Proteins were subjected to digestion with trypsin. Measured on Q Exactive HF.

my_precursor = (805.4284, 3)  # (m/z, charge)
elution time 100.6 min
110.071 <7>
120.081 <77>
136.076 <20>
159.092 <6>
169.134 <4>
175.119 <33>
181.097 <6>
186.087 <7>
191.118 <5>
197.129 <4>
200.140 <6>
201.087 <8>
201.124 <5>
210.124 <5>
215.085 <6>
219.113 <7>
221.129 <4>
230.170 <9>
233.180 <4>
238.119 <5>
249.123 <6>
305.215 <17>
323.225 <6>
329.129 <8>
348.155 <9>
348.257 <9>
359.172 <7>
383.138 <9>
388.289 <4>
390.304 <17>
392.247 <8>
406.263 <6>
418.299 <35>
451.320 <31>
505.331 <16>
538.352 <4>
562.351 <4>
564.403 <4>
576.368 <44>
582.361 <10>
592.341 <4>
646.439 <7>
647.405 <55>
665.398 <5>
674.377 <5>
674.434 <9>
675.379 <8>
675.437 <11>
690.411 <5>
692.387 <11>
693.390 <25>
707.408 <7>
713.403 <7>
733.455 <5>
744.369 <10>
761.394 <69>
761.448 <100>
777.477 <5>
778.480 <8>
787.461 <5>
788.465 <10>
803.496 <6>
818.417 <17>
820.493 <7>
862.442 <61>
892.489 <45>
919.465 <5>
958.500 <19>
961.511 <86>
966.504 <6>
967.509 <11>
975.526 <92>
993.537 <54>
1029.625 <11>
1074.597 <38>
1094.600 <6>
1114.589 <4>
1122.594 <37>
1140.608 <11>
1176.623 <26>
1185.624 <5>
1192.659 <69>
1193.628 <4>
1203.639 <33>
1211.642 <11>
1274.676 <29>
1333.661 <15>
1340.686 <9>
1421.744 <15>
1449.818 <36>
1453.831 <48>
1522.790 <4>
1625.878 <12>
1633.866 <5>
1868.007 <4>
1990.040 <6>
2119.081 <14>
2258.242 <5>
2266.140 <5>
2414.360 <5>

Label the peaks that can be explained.
- 120.081: imm F
- 175.119: y1
- 186.087: internal AN
- 191.118: internal FA-CO
- 201.087: internal AE
- 201.124: internal VT
- 219.113: internal FA
- 221.129: internal TF-CO
- 249.123: internal TF
- 305.215: cleaved tag
- 348.155: internal FAE
- 359.172: internal PFN
- 392.247: b1
- 505.331: b2
- 576.368: b3
- 647.405: b4
- 733.455: a5
- 744.369: y6-NH3
- 761.394: y6
- 761.448: b5
- 818.417: y14-H2O^2
- 862.442: y7
- 892.489: b6
- 961.511: y8
- 975.526: b7-H2O
- 993.537: b7
- 1074.597: y9
- 1122.594: b8-H2O
- 1140.608: b8
- 1185.624: y10-H2O
- 1193.628: b9-H2O
- 1203.639: y10
- 1211.642: b9
- 1274.676: y11
- 1340.686: b10
- 1421.744: y12
- 1522.790: y13

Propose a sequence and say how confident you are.
1) (tmtpro)-SIAANMTFAEIVTPFNIDR | 99%

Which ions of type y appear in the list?
y1, y6, y7, y8, y9, y10, y11, y12 and y13.

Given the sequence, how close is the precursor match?
Theoretical m/z 805.4285; mass error -0.1 ppm.

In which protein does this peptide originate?
DNA-directed RNA polymerase subunit (Polr2a, D4A5A6), residues 383 to 401 (not unique: other genes encoding it, 1).

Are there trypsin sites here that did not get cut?
None present.